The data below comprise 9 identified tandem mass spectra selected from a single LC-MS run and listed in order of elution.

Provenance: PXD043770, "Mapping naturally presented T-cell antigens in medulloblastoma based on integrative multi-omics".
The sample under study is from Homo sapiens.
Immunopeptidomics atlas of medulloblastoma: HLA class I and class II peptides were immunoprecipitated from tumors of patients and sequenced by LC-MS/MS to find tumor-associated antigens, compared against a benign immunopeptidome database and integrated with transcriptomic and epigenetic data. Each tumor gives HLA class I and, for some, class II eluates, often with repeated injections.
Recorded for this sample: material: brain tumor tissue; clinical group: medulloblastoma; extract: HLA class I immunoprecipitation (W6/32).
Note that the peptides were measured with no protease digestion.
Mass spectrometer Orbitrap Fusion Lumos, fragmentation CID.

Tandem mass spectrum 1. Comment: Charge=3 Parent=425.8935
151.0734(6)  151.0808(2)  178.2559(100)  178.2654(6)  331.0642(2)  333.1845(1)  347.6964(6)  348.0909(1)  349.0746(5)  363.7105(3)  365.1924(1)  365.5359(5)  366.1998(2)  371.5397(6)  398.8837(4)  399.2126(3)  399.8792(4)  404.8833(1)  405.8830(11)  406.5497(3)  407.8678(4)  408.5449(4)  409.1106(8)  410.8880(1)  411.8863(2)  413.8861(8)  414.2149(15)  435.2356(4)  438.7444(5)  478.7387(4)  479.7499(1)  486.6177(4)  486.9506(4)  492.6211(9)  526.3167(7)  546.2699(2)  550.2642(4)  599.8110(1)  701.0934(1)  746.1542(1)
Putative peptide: RQERRDRPY
Estimated probability: 0.90
Next best: none
Matched intensity: 10%; Source protein: RNA-binding protein EWS (EWSR1, Q01844)
Ion assignments: b5++ at 363.7105; b3 at 414.2149; y3 at 435.2356; y4 at 550.2642

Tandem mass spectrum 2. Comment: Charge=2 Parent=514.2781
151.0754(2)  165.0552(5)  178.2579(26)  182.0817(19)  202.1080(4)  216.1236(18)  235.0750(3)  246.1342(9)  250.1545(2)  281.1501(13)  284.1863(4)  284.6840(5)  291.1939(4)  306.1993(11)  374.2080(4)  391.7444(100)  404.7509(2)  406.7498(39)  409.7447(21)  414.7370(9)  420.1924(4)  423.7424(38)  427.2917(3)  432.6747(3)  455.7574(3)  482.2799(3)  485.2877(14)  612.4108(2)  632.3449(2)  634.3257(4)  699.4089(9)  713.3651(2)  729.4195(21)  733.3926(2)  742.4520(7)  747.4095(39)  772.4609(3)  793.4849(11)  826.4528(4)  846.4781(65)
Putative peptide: SM(ox)GKTLLVY
Estimated probability: 0.99
Next best: none
Matched intensity: 39%; Source protein: THO complex subunit 7 (THOC7, Q6I9Y2)
Ion assignments: y1 at 182.0817; b2 at 235.0750; y2 at 281.1501; b7++ at 374.2080; b8-H2O++ at 414.7370; b4 at 420.1924; b8++ at 423.7424; TLLV internal at 427.2917; precursor-CH4SO++ at 482.2799; b6 at 634.3257; b7 at 747.4095; y7 at 793.4849; b8 at 846.4781

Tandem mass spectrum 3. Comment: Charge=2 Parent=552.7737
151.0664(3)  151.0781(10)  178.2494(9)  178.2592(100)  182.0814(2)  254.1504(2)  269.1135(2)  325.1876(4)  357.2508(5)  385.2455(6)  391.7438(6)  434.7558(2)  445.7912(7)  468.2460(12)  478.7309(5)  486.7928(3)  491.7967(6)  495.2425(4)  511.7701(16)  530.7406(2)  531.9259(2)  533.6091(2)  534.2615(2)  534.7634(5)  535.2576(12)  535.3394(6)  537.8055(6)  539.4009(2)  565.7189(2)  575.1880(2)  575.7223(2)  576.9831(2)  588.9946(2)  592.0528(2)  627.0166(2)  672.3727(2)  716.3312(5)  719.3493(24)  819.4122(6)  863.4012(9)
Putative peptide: QLFKATM(ox)SY
Estimated probability: 0.90
Next best: none
Matched intensity: 9%; Source protein: Tetratricopeptide repeat protein 19, mitochondrial (TTC19, Q6DKK2)
Ion assignments: y1 at 182.0814; y2 at 269.1135; b6-NH3 at 672.3727; y6 at 716.3312; b7-NH3 at 819.4122; y7 at 863.4012

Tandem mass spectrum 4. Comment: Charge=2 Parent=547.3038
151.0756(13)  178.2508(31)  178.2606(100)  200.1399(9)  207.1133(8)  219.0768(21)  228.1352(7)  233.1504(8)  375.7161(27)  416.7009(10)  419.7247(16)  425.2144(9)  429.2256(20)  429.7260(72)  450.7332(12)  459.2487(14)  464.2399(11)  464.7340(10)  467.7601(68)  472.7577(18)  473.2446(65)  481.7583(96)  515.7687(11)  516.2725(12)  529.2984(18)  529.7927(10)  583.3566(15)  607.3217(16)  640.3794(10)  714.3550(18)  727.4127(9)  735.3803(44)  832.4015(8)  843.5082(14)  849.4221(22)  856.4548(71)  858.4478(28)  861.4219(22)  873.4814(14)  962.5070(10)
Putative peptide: YSSRIQNLL
Estimated probability: 0.99
Next best: none
Matched intensity: 31%; Source protein: Laminin subunit beta-2 (LAMB2, P55268)
Ion assignments: b7-NH3++ at 416.7009; b7++ at 425.2144; b8-H2O++ at 472.7577; b8-NH3++ at 473.2446; b8++ at 481.7583; b5 at 607.3217; b6 at 735.3803; b7-NH3 at 832.4015; y7 at 843.5082; b7 at 849.4221; b8 at 962.5070

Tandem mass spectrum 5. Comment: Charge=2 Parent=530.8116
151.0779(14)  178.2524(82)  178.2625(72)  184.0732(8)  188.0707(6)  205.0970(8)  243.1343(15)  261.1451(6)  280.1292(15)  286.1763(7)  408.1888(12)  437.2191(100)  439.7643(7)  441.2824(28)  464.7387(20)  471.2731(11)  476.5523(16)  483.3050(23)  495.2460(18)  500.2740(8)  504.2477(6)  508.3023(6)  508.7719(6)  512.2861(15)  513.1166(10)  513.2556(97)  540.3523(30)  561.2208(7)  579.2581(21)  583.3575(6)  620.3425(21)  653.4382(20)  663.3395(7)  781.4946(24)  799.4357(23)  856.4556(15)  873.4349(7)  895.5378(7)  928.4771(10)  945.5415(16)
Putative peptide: KVNVVLQNF
Estimated probability: 0.99
Next best: none
Matched intensity: 21%; Source protein: Protein SDA1 homolog (SDAD1, Q9NVU7)
Ion assignments: y2 at 280.1292; y3 at 408.1888; b8-NH3++ at 439.7643; b4 at 441.2824; y4-NH3 at 504.2477; b5 at 540.3523; y5 at 620.3425; b6 at 653.4382; b7 at 781.4946; b8 at 895.5378

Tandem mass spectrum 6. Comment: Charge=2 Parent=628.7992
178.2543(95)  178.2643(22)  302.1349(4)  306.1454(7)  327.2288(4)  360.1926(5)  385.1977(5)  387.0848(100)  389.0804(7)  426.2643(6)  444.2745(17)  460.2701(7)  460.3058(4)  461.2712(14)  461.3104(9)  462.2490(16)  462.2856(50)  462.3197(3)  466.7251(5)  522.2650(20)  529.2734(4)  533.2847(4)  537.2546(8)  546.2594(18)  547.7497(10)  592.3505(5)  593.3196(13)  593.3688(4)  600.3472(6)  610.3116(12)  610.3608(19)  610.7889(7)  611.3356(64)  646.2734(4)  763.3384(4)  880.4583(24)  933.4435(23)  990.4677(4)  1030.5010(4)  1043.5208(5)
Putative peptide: RTFQDDGLGTF
Estimated probability: 0.90
Next best: none
Matched intensity: 11%; Source protein: Seizure 6-like protein (SEZ6L, Q9BYH1)
Ion assignments: y3-H2O at 306.1454; b4 at 533.2847; b10-H2O++ at 537.2546; b10++ at 546.2594; b6 at 763.3384; b8 at 933.4435; b9 at 990.4677

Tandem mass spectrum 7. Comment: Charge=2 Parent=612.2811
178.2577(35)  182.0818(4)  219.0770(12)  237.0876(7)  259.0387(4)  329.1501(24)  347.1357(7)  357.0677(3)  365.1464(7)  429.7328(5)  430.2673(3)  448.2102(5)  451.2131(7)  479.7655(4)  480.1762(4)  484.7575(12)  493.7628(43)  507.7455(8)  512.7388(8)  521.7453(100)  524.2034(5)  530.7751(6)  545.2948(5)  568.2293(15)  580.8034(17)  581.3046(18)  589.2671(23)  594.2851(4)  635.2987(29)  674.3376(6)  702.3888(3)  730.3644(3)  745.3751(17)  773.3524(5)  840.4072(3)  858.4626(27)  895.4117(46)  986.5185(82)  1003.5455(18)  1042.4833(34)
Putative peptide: RM(ox)FPSPYFY
Estimated probability: 0.99
Next best: none
Matched intensity: 43%
Ion assignments: y1 at 182.0818; y2 at 329.1501; b7++ at 448.2102; b3 at 451.2131; b8-H2O++ at 512.7388; b8++ at 521.7453; y4 at 589.2671; b5 at 635.2987; y6 at 773.3524; b7 at 895.4117; b8 at 1042.4833

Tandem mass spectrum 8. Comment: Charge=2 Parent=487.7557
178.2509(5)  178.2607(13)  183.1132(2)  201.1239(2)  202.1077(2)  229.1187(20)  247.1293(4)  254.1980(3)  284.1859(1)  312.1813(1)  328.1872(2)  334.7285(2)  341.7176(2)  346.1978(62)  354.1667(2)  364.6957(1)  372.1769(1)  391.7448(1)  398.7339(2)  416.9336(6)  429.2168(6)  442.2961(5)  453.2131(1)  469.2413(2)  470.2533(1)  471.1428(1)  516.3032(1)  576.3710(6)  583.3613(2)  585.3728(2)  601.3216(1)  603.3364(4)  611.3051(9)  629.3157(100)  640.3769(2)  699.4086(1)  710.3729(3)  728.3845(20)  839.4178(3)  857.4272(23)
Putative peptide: EEISGIVEV
Estimated probability: 0.99
Next best: none
Matched intensity: 79%; Source protein: Replication protein A 14 kDa subunit (RPA3, P35244)
Ion assignments: IS-H2O internal at 183.1132; IS internal at 201.1239; y2-H2O at 229.1187; y2 at 247.1293; y3-H2O at 328.1872; y3 at 346.1978; b3-H2O at 354.1667; b3 at 372.1769; y5 at 516.3032; a6 at 601.3216; y6 at 603.3364; b6-H2O at 611.3051; b6 at 629.3157; b7-H2O at 710.3729; b7 at 728.3845; b8-H2O at 839.4178; b8 at 857.4272

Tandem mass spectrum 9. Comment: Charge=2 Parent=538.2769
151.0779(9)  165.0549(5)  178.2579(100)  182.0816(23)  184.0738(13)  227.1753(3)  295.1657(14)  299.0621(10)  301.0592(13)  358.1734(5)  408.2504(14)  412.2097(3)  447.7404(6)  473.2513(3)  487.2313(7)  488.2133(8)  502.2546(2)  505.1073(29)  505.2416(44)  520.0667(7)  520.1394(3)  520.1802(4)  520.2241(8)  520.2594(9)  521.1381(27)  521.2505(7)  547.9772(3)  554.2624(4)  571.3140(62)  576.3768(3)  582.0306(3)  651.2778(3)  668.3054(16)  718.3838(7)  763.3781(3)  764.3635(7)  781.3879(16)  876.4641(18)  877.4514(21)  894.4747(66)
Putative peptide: SVGNFYLLY
Estimated probability: 0.99
Next best: none
Matched intensity: 56%
Ion assignments: y1 at 182.0816; LL internal at 227.1753; y2 at 295.1657; b4 at 358.1734; y3 at 408.2504; b5-H2O at 487.2313; b5-NH3 at 488.2133; b5 at 505.2416; y4 at 571.3140; b6-NH3 at 651.2778; b6 at 668.3054; y5 at 718.3838; b7-H2O at 763.3781; b7-NH3 at 764.3635; b7 at 781.3879; b8-H2O at 876.4641; b8-NH3 at 877.4514; b8 at 894.4747